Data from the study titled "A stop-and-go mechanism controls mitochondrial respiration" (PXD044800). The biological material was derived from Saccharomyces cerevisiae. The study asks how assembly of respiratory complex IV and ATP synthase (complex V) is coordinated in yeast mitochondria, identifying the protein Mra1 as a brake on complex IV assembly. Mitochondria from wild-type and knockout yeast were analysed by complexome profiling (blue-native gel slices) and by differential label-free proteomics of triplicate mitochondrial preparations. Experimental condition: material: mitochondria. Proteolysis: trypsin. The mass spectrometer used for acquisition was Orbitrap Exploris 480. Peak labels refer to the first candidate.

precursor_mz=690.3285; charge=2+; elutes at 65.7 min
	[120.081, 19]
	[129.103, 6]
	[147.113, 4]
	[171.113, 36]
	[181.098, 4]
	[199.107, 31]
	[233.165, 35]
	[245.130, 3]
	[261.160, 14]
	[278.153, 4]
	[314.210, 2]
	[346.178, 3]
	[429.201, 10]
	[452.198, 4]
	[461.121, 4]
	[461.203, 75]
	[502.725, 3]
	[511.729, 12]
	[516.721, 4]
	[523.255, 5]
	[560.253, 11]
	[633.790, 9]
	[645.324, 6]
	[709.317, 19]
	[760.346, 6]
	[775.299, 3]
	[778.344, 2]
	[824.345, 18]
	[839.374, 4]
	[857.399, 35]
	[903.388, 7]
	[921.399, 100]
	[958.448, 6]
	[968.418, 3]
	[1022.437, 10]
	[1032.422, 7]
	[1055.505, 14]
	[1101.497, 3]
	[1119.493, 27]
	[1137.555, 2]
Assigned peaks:
* 120.081 = immonium F
* 129.103 = y1-H2O
* 147.113 = y1
* 171.113 = internal-PT-CO
* 181.098 = internal-PT-H2O
* 199.107 = internal-PT
* 233.165 = a2
* 245.130 = internal-FP
* 261.160 = b2
* 346.178 = internal-FPT
* 429.201 = y8-CH4SO++
* 452.198 = y8-H2O++
* 461.203 = y8++
* 502.725 = y9-H2O++
* 511.729 = y9++
* 523.255 = y4
* 560.253 = y10++
* 633.790 = y11++
* 645.324 = y6-CH4SO
* 709.317 = y6
* 760.346 = y7-CH4SO
* 824.345 = y7
* 857.399 = b8
* 903.388 = y8-H2O
* 921.399 = y8
* 958.448 = y9-CH4SO
* 1022.437 = y9
* 1055.505 = y10-CH4SO
* 1101.497 = y10-H2O
* 1119.493 = y10
Interpretation: IFPTPN[Deamidated]GEM[Oxidation]TQK
Match confidence: 99%
Calculated mass: 1378.6439 Da; Precursor mass error: -1.0 ppm; Protein match: Mitochondrial 2-oxodicarboxylate carrier 1 (ODC1, Q03028); Residues: 112-123; Organism: Saccharomyces cerevisiae; Order not shown by the fragments: G7-E8, M9-Q11